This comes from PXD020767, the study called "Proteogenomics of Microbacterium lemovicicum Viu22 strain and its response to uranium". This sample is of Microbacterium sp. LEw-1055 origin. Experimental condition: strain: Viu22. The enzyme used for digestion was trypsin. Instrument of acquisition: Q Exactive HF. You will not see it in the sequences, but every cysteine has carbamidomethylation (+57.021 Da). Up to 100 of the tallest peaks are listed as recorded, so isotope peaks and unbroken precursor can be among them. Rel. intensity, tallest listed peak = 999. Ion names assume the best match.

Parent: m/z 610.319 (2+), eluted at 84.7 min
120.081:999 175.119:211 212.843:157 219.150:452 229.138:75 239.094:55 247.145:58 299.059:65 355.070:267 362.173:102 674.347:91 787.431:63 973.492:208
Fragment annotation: imm(F) (120.081); y1 (175.119); a2 (219.150); b2-H2O (229.138); b2 (247.145); b3 (362.173); y6 (674.347); y7 (787.431); y9 (973.492)
Proposed peptide: FVDALAEAIDR - confident, 99%
Mods: none
Chemical formula: C54H86N14O18
Matched intensity: 81%
Bonds covered: 5 of 10
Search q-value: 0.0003